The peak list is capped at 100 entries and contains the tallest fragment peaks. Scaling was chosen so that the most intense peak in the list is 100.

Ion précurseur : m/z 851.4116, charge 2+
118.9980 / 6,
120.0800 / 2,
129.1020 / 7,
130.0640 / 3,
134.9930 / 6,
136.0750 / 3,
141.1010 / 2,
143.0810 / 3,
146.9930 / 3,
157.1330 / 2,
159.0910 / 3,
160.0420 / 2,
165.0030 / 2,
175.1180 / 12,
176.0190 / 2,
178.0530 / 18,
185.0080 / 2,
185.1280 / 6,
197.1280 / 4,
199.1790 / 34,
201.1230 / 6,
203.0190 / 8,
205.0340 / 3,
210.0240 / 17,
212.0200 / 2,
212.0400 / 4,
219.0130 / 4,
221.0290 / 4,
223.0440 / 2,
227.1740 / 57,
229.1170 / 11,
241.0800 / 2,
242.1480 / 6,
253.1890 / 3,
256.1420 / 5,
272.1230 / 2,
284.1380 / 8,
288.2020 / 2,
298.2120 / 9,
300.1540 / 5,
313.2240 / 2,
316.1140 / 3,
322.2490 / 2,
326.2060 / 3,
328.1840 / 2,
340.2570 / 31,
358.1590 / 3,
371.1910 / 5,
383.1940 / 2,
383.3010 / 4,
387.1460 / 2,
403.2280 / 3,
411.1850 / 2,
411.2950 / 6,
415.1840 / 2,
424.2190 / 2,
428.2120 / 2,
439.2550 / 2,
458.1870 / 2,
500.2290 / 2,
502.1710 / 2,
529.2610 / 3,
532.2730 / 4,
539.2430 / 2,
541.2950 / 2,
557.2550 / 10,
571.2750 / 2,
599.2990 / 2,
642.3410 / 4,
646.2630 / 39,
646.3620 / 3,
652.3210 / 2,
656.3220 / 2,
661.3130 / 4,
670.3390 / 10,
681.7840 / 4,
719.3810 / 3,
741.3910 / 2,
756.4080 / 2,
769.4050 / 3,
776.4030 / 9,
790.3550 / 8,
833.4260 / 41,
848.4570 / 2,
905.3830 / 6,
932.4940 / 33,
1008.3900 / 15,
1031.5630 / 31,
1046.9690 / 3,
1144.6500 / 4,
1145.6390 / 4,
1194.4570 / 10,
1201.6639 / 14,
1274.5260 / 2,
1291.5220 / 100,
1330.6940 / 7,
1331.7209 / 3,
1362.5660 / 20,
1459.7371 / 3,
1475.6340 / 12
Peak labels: 157.1330 int LA-CO, 159.0910 imm W, 175.1180 y1, 185.1280 int LA, 199.1790 a2, 201.1230 int EV-CO, 227.1740 b2, 229.1170 int EV, 256.1420 int PW-CO, 284.1380 int PW, 298.2120 int ILA, 322.2490 b3-H2O, 340.2570 b3, 358.1590 int EEV, 383.3010 a4, 387.1460 int PWC, 403.2280 y3, 411.2950 b4, 458.1870 int APWC, 502.1710 int PWCD, 532.2730 y4, 646.2630 y10++, 661.3130 y5, 681.7840 y11++, 790.3550 y6, 905.3830 y7, 1008.3900 y8, 1194.4570 y9, 1291.5220 y10, 1362.5660 y11, 1475.6340 y12
Top candidate: LILAPWCDEEEVER
Estimated confidence: secure
Close rivals: none
Formula: C75H116N18O25S; Theoretical neutral mass: 1700.8080 Da; Precursor mass error: +0.4 ppm; Bonds covered: 11 of 13; Measured neutral mass: 1700.809 Da; Order taken from the database: V12-E13

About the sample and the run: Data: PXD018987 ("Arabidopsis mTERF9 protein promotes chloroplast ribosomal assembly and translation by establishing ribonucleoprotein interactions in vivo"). This one is from Arabidopsis thaliana. Proteins were digested with trypsin. Mass spectrometer: Q Exactive.